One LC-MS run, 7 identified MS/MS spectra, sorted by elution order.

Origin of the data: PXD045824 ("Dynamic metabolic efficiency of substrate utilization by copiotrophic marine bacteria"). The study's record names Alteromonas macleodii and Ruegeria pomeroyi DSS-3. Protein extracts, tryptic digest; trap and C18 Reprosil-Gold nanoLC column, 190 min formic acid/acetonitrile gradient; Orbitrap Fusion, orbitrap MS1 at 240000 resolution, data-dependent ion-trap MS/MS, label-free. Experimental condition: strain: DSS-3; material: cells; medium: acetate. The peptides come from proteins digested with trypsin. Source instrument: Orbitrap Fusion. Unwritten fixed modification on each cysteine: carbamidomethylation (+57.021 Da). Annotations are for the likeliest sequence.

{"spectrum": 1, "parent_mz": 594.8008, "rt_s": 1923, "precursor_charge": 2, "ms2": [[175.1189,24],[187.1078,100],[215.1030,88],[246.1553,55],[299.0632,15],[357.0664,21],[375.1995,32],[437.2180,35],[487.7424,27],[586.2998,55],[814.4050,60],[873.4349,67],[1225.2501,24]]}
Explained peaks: y1 at 175.12 | y2 at 246.16 | y3 at 375.20 | b5 at 586.30 | b7 at 814.41
Candidate: RTQAEIDEAR
ID confidence: probable
Other candidates: none
Calculated mass: 1187.5895 Da; Mass error: -2.0 ppm; Backbone bonds with an ion: 4 of 9; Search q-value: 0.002; Source protein: Ubiquinol-cytochrome c reductase iron-sulfur subunit (petA, Q5LX56); Precursor neutral mass: 1187.587 Da

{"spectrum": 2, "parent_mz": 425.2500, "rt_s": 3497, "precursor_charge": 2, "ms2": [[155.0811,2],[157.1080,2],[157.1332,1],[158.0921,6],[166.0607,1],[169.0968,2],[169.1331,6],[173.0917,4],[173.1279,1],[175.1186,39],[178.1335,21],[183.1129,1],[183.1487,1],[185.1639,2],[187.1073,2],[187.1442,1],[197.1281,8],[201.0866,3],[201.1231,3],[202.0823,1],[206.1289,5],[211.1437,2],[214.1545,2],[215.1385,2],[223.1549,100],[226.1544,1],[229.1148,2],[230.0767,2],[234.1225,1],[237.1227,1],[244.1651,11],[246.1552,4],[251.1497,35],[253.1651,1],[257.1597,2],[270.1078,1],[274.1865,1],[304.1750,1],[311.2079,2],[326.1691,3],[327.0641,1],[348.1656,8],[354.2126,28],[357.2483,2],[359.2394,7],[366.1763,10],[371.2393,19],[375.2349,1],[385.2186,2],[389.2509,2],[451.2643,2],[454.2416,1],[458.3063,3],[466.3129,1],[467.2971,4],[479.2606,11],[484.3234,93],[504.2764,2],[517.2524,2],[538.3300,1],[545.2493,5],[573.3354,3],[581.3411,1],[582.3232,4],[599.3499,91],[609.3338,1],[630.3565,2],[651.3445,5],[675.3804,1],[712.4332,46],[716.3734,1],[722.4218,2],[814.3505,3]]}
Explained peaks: y1 at 175.12 | y2 at 274.19 | y3 at 371.24 | y4 at 484.32 | y5 at 599.35 | y6 at 712.43 | b2 at 251.15 | b3 at 366.18 | b4 at 479.26 | b6 at 675.38 | y1-H2O at 157.11 | y1-NH3 at 158.09 | y2-NH3 at 257.16 | y3-NH3 at 354.21 | y4-H2O at 466.31 | y4-NH3 at 467.30 | y5-H2O at 581.34 | y5-NH3 at 582.32 | b3-H2O at 348.17 | a2 at 223.15 | a4 at 451.26 | PV-CO internal at 169.13 | LP-CO internal at 183.15 | PV internal at 197.13 | LP internal at 211.14 | DLP internal at 326.17
Candidate: HIDLPVR
ID confidence: secure
Other candidates: none
Calculated mass: 848.4868 Da; Mass error: -1.6 ppm; Backbone bonds with an ion: 6 of 6; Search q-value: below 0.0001; Source protein: hydroxymethylglutaryl-CoA lyase (mvaB, Q5LPR1); Precursor neutral mass: 848.485 Da
Probable second peptide in the scan: LRDCPGDVLAR [z=3] - y2 at 246.16 | y3 at 359.24 | b3 at 385.22 | y4 at 458.31 | b4 at 545.25 | y5 at 573.34 | y6 at 630.36 | b7 at 814.35

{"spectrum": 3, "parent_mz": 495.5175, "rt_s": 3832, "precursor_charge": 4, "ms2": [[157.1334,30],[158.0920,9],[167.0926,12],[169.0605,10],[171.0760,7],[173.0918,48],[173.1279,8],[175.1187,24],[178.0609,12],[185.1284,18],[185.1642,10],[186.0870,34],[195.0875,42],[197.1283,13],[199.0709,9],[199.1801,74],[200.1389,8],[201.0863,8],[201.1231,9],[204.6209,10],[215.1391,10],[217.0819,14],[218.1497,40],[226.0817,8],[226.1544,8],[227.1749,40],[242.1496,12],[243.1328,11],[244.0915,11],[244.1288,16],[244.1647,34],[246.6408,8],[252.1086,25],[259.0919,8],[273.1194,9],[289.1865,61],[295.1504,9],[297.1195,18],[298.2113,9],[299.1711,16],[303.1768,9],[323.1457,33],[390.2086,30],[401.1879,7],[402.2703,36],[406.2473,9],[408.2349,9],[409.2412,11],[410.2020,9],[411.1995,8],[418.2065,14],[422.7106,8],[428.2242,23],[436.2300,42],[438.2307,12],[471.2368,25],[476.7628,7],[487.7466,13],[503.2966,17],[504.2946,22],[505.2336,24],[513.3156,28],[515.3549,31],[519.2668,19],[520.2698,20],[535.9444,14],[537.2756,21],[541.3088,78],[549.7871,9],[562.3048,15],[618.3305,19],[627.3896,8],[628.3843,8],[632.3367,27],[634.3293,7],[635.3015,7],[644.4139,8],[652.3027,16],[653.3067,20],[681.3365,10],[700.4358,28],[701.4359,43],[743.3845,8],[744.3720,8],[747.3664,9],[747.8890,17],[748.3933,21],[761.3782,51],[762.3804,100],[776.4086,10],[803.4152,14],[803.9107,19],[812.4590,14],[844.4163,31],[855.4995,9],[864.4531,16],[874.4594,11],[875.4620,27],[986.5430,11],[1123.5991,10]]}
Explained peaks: y2 at 244.16 | y5 at 628.38 | y7 at 855.50 | y8 at 986.54 | y9 at 1123.60 | y9^2 at 562.30 | y13^2 at 747.89 | b2 at 173.09 | b3 at 244.13 | y2-H2O at 226.15 | y14-NH3^2 at 803.42 | y13^2 isotope at 748.39 | y14-NH3^2 isotope at 803.91
Candidate: TAALQSGQVHMINRVEPK
ID confidence: probable
Other candidates: none
Calculated mass: 1978.0418 Da; Mass error: -0.5 ppm; Backbone bonds with an ion: 8 of 17; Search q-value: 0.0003; Source protein: Peptide/nickel/opine uptake family ABC transporter, periplasmic substrate-binding protein (SPO2995, Q5LP55); Precursor neutral mass: 1978.041 Da
Probable second peptide in the scan: GHGALTDQGQLLAAK [z=3] - b2 at 195.09 | y2 at 218.15 | b3 at 252.11 | y3 at 289.19 | b4 at 323.15 | y4 at 402.27 | b5 at 436.23 | y5 at 515.35 | b6 at 537.28 | b7 at 652.30 | y7 at 700.44

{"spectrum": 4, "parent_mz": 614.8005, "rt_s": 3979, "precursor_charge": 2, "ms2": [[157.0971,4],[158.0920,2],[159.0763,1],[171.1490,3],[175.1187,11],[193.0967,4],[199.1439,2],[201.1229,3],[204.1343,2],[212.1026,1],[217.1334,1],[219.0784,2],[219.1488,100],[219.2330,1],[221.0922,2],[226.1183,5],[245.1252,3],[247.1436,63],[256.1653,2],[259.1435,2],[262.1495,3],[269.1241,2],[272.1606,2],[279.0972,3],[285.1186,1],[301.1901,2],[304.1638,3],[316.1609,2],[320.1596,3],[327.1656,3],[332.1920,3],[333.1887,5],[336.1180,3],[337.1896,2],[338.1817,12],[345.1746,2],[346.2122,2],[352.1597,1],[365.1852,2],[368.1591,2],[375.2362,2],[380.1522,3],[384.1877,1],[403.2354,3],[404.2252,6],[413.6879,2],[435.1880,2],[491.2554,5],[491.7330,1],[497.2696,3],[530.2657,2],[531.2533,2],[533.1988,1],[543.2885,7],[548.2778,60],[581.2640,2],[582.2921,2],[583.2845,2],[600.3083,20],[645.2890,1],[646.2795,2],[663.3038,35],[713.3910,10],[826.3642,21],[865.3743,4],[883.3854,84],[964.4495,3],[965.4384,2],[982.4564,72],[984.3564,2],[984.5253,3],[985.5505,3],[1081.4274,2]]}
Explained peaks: y1 at 175.12 | y2 at 262.15 | y3 at 333.19 | y4 at 404.23 | y5 at 491.26 | y6 at 548.28 | y7 at 663.30 | y8 at 826.36 | y8^2 at 413.69 | y9 at 883.39 | y10 at 982.46 | y10^2 at 491.73 | b2 at 247.14 | b3 at 346.21 | b4 at 403.24 | y1-NH3 at 158.09 | y2-NH3 at 245.13 | y3-NH3 at 316.16 | y6-H2O at 530.27 | y6-NH3 at 531.25 | y7-H2O at 645.29 | y7-NH3 at 646.28 | y9-H2O at 865.37 | y10-H2O at 964.45 | y10-NH3 at 965.44 | a2 at 219.15 | a4 at 375.24 | VG internal at 157.10 | SA internal at 159.08 | VV-CO internal at 171.15 | GY-CO internal at 193.10 | VV internal at 199.14 | GY internal at 221.09 | VVG internal at 256.17 | YD internal at 279.10 | VGY internal at 320.16 | GYD internal at 336.12 | VGYD internal at 435.19
Candidate: FVVGYDGSAASR
ID confidence: secure
Other candidates: none
Calculated mass: 1227.5884 Da; Mass error: -1.6 ppm; Backbone bonds with an ion: 10 of 11; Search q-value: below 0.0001; Source protein: Universal stress protein family protein (SPO2371, Q5LQW2); Precursor neutral mass: 1227.586 Da

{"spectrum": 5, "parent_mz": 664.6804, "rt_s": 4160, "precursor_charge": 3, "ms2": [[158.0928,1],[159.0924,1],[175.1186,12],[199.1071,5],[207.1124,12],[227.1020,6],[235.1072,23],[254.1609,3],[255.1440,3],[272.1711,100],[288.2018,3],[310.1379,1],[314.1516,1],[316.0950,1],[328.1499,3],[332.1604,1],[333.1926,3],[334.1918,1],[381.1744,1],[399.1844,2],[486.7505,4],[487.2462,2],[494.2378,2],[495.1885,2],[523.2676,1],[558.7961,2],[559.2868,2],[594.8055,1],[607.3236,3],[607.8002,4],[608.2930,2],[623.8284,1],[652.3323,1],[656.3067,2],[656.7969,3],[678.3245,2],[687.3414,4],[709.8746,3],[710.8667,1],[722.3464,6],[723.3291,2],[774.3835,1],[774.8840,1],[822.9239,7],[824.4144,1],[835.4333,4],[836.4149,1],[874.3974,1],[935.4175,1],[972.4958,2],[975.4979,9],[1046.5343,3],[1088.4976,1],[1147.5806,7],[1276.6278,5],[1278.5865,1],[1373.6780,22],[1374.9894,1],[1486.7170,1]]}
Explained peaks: y1 at 175.12 | y2 at 272.17 | y12^2 at 623.83 | y14^2 at 709.87 | y16^2 at 822.92 | b2 at 235.11 | y1-NH3 at 158.09 | y2-H2O at 254.16 | y2-NH3 at 255.14 | y10-H2O at 975.50 | a2 at 207.11 | PE-CO internal at 199.11 | PE internal at 227.10 | PET-H2O internal at 310.14 | PET internal at 328.15 | PETA internal at 399.18
Candidate: YALPETAPRPPAQAAADPR
ID confidence: probable
Other candidates: none
Calculated mass: 1991.0225 Da; Mass error: -1.6 ppm; Backbone bonds with an ion: 6 of 18; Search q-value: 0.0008; Source protein: Type-4 uracil-DNA glycosylase (udgA, Q5LX74); Precursor neutral mass: 1991.019 Da

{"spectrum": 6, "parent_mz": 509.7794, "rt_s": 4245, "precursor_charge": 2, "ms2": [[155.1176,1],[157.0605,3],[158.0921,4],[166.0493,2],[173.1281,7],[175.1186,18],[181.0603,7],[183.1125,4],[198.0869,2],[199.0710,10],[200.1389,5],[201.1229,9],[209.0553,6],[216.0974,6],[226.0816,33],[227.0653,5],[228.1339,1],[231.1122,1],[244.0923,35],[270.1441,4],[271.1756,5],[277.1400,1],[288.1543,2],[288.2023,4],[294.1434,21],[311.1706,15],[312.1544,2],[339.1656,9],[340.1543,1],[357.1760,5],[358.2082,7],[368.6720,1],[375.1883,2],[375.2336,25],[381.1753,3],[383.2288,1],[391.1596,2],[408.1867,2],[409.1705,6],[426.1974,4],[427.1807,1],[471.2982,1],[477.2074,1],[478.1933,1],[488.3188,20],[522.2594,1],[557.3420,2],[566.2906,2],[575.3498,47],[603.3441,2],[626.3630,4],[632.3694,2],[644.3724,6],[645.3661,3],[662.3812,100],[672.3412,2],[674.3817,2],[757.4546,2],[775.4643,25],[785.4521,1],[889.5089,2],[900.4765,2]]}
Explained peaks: y1 at 175.12 | y2 at 288.20 | y3 at 375.23 | y4 at 488.32 | y5 at 575.35 | y6 at 662.38 | y7 at 775.46 | y8 at 889.51 | b2 at 244.09 | b3 at 357.18 | y1-NH3 at 158.09 | y2-NH3 at 271.18 | y3-NH3 at 358.21 | y5-H2O at 557.34 | y6-H2O at 644.37 | y7-H2O at 757.45 | b2-H2O at 226.08 | b2-NH3 at 227.07 | b3-H2O at 339.17 | b4-H2O at 426.20 | b4-NH3 at 427.18 | a2 at 216.10 | IS-CO internal at 173.13 | IS-H2O internal at 183.11 | NI-CO internal at 200.14 | IS internal at 201.12 | NI internal at 228.13 | ISS-H2O internal at 270.14 | ISS internal at 288.15 | SSIS internal at 375.19
Candidate: ENISSISLR
ID confidence: secure
Other candidates: none
Calculated mass: 1017.5455 Da; Mass error: -1.2 ppm; Backbone bonds with an ion: 8 of 8; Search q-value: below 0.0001; Source protein: Murein endopeptidase (mepA, Q5LWS6); Precursor neutral mass: 1017.544 Da

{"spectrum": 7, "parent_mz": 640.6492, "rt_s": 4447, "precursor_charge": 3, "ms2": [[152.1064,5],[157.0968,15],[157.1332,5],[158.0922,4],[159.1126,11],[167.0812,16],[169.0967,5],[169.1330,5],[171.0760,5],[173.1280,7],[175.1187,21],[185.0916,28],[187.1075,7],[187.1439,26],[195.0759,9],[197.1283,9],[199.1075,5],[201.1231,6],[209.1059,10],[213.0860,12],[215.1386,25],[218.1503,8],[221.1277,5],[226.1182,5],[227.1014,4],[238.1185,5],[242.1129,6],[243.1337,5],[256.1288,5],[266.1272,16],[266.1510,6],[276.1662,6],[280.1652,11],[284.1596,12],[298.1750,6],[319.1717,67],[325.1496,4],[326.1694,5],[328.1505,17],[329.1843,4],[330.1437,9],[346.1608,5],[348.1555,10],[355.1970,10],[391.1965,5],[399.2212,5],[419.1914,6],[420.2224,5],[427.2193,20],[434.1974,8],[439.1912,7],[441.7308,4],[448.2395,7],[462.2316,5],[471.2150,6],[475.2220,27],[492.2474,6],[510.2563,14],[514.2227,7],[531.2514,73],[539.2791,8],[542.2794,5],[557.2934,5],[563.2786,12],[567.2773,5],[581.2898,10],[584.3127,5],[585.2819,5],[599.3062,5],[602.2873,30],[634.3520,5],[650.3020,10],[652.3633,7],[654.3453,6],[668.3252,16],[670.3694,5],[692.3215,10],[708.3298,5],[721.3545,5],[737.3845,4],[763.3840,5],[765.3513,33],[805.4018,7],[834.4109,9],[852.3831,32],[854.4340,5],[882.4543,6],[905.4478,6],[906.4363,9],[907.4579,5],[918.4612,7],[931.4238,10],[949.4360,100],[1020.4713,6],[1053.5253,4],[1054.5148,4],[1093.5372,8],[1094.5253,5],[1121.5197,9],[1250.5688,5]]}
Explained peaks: y1 at 175.12 | y3 at 319.17 | y4 at 434.20 | y5 at 531.25 | y5^2 at 266.13 | y6 at 602.29 | y7 at 765.35 | y8 at 852.38 | y9 at 949.44 | y9^2 at 475.22 | y10 at 1020.47 | y11 at 1121.52 | y12 at 1250.57 | b2 at 215.14 | b6 at 557.29 | b7 at 670.37 | y1-NH3 at 158.09 | y5-NH3 at 514.22 | y9-H2O at 931.42 | b2-H2O at 197.13 | b3-H2O at 284.16 | b4-H2O at 355.20 | b6-H2O at 539.28 | b7-H2O at 652.36 | b9-H2O at 882.45 | a2 at 187.14 | PS-CO internal at 157.10 | PS-H2O internal at 167.08 | AP internal at 169.10 | SI-CO internal at 173.13 | PS internal at 185.09 | SI internal at 201.12 | PD internal at 213.09 | SAP-H2O internal at 238.12 | IE internal at 243.13 | SAP internal at 256.13 | PSI-H2O internal at 280.17 | PSI internal at 298.18 | PSY-H2O internal at 330.14 | PSY internal at 348.16 | APSY internal at 419.19 | PSIE internal at 427.22 | PSIETA internal at 599.31
Candidate: LTSAPSIETAPSYAPDGSR
ID confidence: secure
Other candidates: none
Calculated mass: 1918.9272 Da; Mass error: -0.8 ppm; Backbone bonds with an ion: 13 of 18; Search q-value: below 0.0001; Source protein: Tol-Pal system protein TolB (tolB, Q5LNU4); Precursor neutral mass: 1918.926 Da
Probable second peptide in the scan: EPFTLETGETR [z=2] - b2 at 227.10 | y2 at 276.17 | y4 at 462.23 | y5 at 563.28 | y6 at 692.32 | y7 at 805.40 | y9 at 1053.53